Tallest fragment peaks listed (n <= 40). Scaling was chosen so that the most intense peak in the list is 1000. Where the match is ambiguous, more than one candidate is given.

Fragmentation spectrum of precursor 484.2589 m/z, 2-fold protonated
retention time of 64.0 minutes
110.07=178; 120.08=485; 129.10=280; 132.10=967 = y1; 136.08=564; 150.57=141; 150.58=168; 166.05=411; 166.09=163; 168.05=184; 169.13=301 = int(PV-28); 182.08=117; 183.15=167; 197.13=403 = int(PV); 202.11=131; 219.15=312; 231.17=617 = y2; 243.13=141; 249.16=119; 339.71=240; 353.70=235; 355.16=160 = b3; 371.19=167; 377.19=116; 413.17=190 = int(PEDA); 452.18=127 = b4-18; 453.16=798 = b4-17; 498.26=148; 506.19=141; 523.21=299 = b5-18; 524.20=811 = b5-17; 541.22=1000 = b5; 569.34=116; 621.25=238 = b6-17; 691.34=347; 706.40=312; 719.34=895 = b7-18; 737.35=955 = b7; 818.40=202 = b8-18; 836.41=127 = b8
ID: QPEDAPVVL
Estimated probability: 99%
Next best: none in contention
Theoretical neutral mass: 966.5022 Da
Error: +1.1 ppm
Intensity explained: 60%
Cleavages seen: 4 of 8
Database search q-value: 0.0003
Taxon: Homo sapiens

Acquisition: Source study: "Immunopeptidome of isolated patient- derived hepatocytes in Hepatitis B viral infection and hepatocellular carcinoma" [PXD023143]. In terms of species, the sample is from Homo sapiens. Recorded for this sample: extract: HLA-I bound peptides (immunoprecipitation). No protease was added before measurement. Spectra were recorded on Orbitrap Fusion Lumos using HCD fragmentation.